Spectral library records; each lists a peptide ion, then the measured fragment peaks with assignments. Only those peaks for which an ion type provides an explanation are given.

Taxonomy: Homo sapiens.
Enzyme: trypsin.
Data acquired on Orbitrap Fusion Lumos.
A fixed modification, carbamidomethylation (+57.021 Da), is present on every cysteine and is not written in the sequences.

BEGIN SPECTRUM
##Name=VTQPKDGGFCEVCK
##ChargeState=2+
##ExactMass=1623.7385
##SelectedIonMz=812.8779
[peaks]
    <peak mz="129.102" i="216"/> <y1-H2O>
    <peak mz="147.113" i="155"/> <y1>
    <peak mz="173.128" i="113"/> <a2>
    <peak mz="183.113" i="245"/> <b2-H2O>
    <peak mz="201.123" i="81"/> <b2>
    <peak mz="226.155" i="337"/> <int(PK)>
    <peak mz="230.114" i="82"/> <int(TQ)>
    <peak mz="289.132" i="112"/> <y2-H2O>
    <peak mz="290.081" i="84"/> <int(CE)>
    <peak mz="307.144" i="879"/> <y2>
    <peak mz="311.172" i="542"/> <b3-H2O>
    <peak mz="329.182" i="112"/> <b3>
    <peak mz="341.183" i="99"/> <int(PKD)>
    <peak mz="406.213" i="233"/> <y3>
    <peak mz="648.790" i="683"/> <y11 2+>
    <peak mz="703.814" i="197"/> <y12-H2O 2+>
    <peak mz="763.340" i="160"/> <y13 2+>
    <peak mz="803.874" i="192"/> <precursor-H2O 2+>
    <peak mz="956.399" i="288"/> <y8>
    <peak mz="1071.423" i="292"/> <y9>
    <peak mz="1199.515" i="120"/> <y10>
    <peak mz="1296.572" i="1000"/> <y11>
    <peak mz="1318.617" i="158"/> <b12>
END SPECTRUM
Match probability: 99%